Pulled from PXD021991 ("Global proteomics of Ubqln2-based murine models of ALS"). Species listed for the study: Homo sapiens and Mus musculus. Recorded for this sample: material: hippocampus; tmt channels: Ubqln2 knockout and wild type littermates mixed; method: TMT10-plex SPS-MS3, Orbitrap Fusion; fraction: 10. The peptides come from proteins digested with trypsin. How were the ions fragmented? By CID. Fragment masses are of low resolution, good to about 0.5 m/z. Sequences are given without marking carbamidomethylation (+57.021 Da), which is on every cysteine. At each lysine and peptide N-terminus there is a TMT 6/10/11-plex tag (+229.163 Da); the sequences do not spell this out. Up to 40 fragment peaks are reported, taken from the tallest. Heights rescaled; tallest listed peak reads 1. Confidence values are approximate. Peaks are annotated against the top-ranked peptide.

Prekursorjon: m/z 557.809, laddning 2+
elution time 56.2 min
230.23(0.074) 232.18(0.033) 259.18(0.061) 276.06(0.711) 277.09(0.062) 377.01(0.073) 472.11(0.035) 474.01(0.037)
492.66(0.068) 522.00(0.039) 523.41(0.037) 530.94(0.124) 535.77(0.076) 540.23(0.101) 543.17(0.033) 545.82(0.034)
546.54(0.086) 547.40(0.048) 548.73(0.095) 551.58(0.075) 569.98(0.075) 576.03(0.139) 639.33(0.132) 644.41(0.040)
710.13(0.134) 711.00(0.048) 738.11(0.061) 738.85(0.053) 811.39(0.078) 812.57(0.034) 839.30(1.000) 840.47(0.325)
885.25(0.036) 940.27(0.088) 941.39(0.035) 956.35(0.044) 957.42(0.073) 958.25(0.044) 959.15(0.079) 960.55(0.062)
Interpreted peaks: [(276.06, "y2"), (738.11, "y6"), (377.01, "b1"), (540.23, "b2"), (639.33, "b3"), (710.13, "b4"), (839.30, "b5"), (940.27, "b6"), (811.39, "a5"), (548.73, "p-18(2+)"), (711.00, "b4 13C"), (840.47, "b5 13C"), (941.39, "b6 13C")]
Assignment: FYVAETR
Match probability: 0.95
Modifications: only the fixed ones | Theoretical neutral mass: 1113.6021 Da | Matched intensity: 64% | Backbone bonds with an ion: 6 of 6 | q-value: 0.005 | Neutral mass: 1113.603 Da | Stretches of unproven order: none